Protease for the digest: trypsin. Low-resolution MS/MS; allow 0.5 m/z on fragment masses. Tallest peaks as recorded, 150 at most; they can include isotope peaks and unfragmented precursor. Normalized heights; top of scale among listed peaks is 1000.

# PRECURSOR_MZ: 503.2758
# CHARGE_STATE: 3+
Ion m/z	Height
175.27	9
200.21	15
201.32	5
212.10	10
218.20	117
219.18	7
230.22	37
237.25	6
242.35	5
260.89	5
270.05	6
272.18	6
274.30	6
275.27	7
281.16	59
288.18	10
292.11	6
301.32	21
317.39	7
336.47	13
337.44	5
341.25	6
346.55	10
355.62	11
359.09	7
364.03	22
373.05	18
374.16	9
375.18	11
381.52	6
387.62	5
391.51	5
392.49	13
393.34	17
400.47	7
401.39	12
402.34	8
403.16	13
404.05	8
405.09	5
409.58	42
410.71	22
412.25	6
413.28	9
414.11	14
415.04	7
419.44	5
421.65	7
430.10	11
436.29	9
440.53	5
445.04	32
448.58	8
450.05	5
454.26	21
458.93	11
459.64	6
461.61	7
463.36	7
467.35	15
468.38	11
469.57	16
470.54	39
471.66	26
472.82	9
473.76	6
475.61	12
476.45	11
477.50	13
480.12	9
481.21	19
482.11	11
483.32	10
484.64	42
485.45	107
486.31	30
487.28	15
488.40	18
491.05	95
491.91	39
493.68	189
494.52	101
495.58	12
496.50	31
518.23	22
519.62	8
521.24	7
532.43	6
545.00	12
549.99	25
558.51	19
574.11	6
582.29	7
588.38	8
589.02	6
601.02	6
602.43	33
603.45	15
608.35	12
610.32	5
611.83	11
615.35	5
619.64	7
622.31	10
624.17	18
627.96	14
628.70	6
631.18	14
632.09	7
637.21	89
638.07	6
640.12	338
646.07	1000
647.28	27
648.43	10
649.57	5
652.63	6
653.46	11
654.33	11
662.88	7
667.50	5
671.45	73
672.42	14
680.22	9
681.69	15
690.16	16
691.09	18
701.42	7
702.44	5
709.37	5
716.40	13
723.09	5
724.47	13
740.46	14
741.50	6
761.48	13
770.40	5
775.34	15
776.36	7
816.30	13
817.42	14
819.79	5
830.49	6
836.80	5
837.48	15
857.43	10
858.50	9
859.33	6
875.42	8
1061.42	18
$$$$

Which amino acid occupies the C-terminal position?
K, lysine.

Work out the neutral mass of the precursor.
1506.806 Da, calculated as (m/z − 1.00728) × 3.

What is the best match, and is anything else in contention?
1. TKYQSTQPLKDAK, 99%

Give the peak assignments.
218.20  y2
230.22  b2
485.45  y9-H2O^2+
637.21  b11-H2O^2+
640.12  y11^2+
646.07  b11^2+
671.45  y6
672.42  y6 isotope